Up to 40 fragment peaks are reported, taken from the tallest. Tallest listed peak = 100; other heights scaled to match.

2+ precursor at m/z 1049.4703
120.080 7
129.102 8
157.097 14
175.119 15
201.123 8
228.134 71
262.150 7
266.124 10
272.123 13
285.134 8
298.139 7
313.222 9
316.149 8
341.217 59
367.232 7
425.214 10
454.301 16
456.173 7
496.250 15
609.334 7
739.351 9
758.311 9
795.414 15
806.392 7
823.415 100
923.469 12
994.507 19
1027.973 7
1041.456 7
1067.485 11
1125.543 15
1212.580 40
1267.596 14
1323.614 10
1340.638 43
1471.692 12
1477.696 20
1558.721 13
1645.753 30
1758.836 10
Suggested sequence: [Carbamyl]-DLSDFHQSMAQWLAYSR
How sure: 0.90
Lower-ranked matches: none
PTMs: carbamylation on the N-terminus
Matched intensity: 41%
Precursor neutral mass: 2096.926 Da
Order not shown by the fragments: D1-L2, S3-F5
Fragment assignments:
120.080 7 imm. F
129.102 8 ?
157.097 14 ?
175.119 15 y1
201.123 8 ?
228.134 71 ?
262.150 7 y2
266.124 10 ?
272.123 13 b2
285.134 8 ?
298.139 7 int LSD-18
313.222 9 ?
316.149 8 int LSD
341.217 59 ?
367.232 7 ?
425.214 10 y3
454.301 16 ?
456.173 7 b4-18
496.250 15 y4
609.334 7 y5
739.351 9 y12^2+
758.311 9 b6
795.414 15 y6
806.392 7 ?
823.415 100 ?
923.469 12 y7
994.507 19 y8
1027.973 7 ?
1041.456 7 ?
1067.485 11 ?
1125.543 15 y9
1212.580 40 y10
1267.596 14 ?
1323.614 10 y11-17
1340.638 43 y11
1471.692 12 ?
1477.696 20 y12
1558.721 13 ?
1645.753 30 ?
1758.836 10 ?

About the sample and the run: Sample organism: Homo sapiens. Experimental condition: clinical group: histologically normal; time: adult; material: monocytes; extract: basic reversed-phase peptide fractionation; method: basic reversed-phase fractionation, LTQ Orbitrap Elite; fraction: 05. Proteins were cut into peptides with trypsin. Fragmentation: HCD.